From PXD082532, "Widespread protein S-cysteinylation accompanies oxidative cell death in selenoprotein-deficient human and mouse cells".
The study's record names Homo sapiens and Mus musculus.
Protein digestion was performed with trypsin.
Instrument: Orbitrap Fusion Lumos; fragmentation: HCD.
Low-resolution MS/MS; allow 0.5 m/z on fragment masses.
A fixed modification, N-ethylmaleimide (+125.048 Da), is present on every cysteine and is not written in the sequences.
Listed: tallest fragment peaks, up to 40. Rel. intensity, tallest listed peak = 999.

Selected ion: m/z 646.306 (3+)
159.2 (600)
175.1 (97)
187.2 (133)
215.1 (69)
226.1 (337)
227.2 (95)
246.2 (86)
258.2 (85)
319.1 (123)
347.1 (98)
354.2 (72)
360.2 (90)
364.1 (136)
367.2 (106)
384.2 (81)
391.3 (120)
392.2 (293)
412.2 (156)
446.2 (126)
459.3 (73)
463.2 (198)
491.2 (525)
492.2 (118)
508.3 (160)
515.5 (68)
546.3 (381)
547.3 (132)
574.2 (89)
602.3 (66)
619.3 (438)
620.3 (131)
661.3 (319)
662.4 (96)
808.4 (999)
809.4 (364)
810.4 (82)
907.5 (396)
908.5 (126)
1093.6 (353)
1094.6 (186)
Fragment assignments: 175.1 y1, 246.2 y2, 360.2 y3, 459.3 y4, 546.3 y5, 661.3 y6, 808.4 y7, 907.5 y8, 1093.6 y9, 392.2 b2, 491.2 b3, 619.3 b4, 515.5 b7^2, 364.1 a2, 463.2 a3, 159.2 immonium W, 492.2 b3 13C, 620.3 b4 13C, 662.4 y6 13C, 809.4 y7 13C, 908.5 y8 13C, 1094.6 y9 13C
Best hit: CYVQPQWVFDSVNAR, 0.99
Formula: C88H125N23O25S
Calculated mass: 1935.8938 Da
Share of listed intensity explained: 74%
Backbone bonds with an ion: 12 of 14
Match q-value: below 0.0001
Protein: Pescadillo homolog (PES1, O00541)
Order taken from the database: C1-Y2, P5-Q6